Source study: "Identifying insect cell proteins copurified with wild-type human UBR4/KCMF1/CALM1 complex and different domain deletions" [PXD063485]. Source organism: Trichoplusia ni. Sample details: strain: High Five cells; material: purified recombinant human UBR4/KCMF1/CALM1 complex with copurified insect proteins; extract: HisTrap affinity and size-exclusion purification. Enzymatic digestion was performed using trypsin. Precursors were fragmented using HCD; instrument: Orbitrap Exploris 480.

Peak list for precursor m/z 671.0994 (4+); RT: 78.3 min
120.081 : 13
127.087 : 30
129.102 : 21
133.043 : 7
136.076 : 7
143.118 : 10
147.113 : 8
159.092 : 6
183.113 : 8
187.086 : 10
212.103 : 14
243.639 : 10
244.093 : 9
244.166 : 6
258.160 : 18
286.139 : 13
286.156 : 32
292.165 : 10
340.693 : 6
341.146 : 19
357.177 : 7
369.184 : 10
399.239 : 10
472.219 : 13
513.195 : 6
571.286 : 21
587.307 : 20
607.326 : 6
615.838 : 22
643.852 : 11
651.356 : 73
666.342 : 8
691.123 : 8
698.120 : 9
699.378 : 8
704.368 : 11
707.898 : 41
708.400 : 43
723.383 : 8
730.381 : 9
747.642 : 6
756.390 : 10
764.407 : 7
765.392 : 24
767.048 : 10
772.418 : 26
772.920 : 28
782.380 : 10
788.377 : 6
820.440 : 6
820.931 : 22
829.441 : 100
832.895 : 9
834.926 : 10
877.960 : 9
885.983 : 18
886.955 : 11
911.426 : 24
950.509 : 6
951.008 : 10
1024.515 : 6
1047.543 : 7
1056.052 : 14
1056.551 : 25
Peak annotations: y1 (147.113), y10 2+ (615.838), y11 2+ (651.356), y12 2+ (707.898), y13 2+ (772.418), y14 2+ (829.441), y15 2+ (885.983), y16 2+ (950.509), y18 2+ (1056.052), y18 3+ (704.368), b2 (286.156), b3 (399.239), b4 (571.286), b6 (782.380), b7 (911.426), b8 (1024.515), y1-H2O (129.102), y10-NH3 2+ (607.326), y12-NH3 2+ (699.378), y14-H2O 2+ (820.440), y14-NH3 2+ (820.931), y18-NH3 2+ (1047.543), a2 (258.160), internal-PN (212.103), internal-NE (244.093), internal-LD[+57.0215] (286.139), internal-PNE (341.146), internal-NEI (357.177), internal-WLD[+57.0215] (472.219), internal-D[+57.0215]PNE (513.195), immonium W (159.092), y12 2+ isotope (708.400), y13 2+ isotope (772.920), y16 2+ isotope (951.008), y18 2+ isotope (1056.551)
Leading candidate: VWLD[+57.0215]PNEINEIANTNSRQNIRK
Probability correct: 70%
Other possibilities: [+57.0215]-VWLDPNEINEIANTNSRQNIRK [5%]
The doubt is over which residue is modified.
Neutral mass: 2680.368 Da